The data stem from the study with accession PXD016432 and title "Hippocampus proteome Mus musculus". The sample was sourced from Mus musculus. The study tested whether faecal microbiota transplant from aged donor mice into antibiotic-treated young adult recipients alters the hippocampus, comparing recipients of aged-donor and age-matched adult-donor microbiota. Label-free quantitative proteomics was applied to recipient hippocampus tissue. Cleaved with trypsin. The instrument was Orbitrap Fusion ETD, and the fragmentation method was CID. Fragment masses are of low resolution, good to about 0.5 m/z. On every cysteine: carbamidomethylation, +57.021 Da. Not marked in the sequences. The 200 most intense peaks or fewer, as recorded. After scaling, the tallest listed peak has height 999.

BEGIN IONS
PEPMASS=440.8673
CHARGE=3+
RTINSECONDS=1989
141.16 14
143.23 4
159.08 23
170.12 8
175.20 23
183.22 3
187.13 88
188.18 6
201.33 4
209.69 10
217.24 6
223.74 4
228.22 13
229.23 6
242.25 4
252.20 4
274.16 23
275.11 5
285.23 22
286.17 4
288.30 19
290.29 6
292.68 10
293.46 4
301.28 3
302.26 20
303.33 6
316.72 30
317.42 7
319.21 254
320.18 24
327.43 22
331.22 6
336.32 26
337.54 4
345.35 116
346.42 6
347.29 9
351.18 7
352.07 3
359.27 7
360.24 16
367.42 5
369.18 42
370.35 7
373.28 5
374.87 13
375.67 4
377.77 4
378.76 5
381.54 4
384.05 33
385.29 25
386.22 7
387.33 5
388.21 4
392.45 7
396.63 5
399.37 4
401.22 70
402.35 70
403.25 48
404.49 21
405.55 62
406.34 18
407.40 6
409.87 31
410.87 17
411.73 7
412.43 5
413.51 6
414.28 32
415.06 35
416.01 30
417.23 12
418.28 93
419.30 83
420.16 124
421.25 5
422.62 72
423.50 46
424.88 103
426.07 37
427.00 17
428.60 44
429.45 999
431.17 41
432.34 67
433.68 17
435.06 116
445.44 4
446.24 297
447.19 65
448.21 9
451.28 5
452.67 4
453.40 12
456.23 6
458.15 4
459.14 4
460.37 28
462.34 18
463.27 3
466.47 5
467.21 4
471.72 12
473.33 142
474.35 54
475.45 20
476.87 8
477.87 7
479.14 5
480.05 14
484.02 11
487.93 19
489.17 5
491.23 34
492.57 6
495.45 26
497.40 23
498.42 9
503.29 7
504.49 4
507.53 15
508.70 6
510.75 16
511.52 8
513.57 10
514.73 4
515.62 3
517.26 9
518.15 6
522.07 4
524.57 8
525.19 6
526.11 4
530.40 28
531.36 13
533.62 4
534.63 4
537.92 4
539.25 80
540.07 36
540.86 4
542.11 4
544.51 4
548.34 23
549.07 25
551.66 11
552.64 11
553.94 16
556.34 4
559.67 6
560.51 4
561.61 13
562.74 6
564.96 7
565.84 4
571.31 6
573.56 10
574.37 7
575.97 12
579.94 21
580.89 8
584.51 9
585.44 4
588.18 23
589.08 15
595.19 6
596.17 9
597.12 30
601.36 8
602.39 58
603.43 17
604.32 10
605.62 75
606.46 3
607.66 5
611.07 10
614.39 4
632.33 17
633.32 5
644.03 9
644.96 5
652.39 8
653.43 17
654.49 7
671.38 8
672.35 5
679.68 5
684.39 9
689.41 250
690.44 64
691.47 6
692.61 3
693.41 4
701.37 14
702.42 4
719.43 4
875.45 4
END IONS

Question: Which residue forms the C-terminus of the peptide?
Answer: The residue is arginine (R).

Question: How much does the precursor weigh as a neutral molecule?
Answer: (m/z − 1.00728) × 3 = 1319.580 Da.

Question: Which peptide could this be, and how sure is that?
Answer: DSTCPASVGPSSR (confidence 90%)

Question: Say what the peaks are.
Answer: 446.24 [y4], 602.39 [y6], 689.41 [y7], 345.35 [y7^2], 429.45 [y9^2], 435.06 [precursor-H2O^3], 447.19 [y4 iso1], 603.43 [y6 iso1], 690.44 [y7 iso1]

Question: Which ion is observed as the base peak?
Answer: The m/z 429.45 peak is y9^2, meaning the last 9 residues (PASVGPSSR), charge 2+.

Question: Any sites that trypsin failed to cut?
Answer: The peptide contains none.

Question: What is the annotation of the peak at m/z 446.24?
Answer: m/z 446.24: y4, the last 4 residues (PSSR), charge 1+.